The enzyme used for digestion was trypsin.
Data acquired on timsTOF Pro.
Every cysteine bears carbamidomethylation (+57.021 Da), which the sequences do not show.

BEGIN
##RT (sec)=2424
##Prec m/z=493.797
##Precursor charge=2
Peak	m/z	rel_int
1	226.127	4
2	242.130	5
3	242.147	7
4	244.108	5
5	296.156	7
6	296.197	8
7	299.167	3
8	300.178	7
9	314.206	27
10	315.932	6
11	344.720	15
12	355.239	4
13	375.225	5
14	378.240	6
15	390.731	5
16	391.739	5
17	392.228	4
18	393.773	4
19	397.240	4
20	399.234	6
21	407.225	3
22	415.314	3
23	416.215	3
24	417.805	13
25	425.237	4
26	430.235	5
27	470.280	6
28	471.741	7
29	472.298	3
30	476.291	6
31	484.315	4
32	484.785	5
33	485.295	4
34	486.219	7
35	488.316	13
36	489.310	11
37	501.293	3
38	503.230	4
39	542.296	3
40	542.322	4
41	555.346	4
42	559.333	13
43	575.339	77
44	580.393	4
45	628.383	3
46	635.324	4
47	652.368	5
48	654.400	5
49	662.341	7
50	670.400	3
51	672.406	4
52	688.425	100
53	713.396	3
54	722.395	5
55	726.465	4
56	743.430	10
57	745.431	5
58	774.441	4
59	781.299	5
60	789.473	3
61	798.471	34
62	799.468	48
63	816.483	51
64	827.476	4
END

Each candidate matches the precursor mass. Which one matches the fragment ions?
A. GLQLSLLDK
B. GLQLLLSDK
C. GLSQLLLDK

Option A, GLQLSLLDK. Compare the matched b and y ions: 7 for A, 5 for B and 3 for C.

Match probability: 0.99
Annotated peaks: 296.20 = int LSL-H2O, 299.17 = b3, 314.21 = int LSL, 344.72 = y6++, 375.23 = y3, 484.79 = precursor-H2O++, 488.32 = y4, 575.34 = y5, 670.40 = y6-H2O, 688.43 = y6, 798.47 = y7-H2O, 799.47 = y7-NH3, 816.48 = y7